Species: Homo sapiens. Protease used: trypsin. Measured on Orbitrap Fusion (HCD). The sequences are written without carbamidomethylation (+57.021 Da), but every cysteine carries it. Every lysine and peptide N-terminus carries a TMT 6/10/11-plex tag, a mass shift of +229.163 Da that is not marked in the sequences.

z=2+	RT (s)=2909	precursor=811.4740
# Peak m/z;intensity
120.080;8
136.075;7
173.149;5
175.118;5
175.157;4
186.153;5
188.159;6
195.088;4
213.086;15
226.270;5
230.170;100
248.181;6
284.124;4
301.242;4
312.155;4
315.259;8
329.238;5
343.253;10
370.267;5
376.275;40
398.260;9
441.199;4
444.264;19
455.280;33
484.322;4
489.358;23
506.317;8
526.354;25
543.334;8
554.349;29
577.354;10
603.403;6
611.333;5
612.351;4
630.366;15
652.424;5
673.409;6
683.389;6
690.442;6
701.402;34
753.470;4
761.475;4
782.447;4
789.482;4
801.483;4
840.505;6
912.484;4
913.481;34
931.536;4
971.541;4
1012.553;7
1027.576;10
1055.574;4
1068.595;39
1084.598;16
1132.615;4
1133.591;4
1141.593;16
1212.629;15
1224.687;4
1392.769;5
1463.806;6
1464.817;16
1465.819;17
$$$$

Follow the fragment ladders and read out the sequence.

The precursor sits at m/z 811.4740 with charge 2+, so the neutral mass is 1620.933 Da.

For the y series, read from the C-terminus and start from water plus a proton (19.018):
y1 376.275: +357.257 = K(+229.16)
y2 489.358: +113.083 = L/I
y3 652.424: +163.066 = Y
y4 753.470: +101.046 = T
y5 840.505: +87.035 = S
y6 971.541: +131.036 = M
y7 1068.595: +97.054 = P
y(n) 1224.687: +156.092 = a gap consistent with R, or G + V
Mass difference, last y ion to MH+: 397.25 = a gap consistent with A + P, after taking off the terminal +229.16

b ladder as read from the N-terminus, with a proton (1.007) as the base:
b2 398.260: +397.253 = a gap consistent with A + P, after taking off the terminal +229.16
b3 455.280: +57.020 = G
b4 554.349: +99.069 = V
b6 782.447: +228.098 = a gap consistent with D + L/I, or E + V, or M + P, or N + N
b(n) 1133.591: +351.144 = a gap (residues unknown)
Spacing between the final b ion and MH+ minus water: 470.34 = a gap consistent with K(+229.16) + L/I

Together the steps give [gap 397.253]GVPMSTYLK, with each open stretch written as its mass. Each L may be isoleucine.

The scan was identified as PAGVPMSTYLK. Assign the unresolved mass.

397.253: (+229.16)-PA, 397.253 by calculation
Whole peptide: calculated 1620.931 Da, measured 1620.933.

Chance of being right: 0.99
Explained peaks: {"230.170": "tag ion", "376.275": "y1", "1068.595": "y7", "455.280": "b3", "554.349": "b4", "526.354": "a4", "489.358": "y2", "398.260": "b2", "136.075": "Y immonium", "840.505": "y5", "652.424": "y3", "370.267": "a2", "1133.591": "b9", "753.470": "y4", "971.541": "y6", "1224.687": "y9", "782.447": "b6"}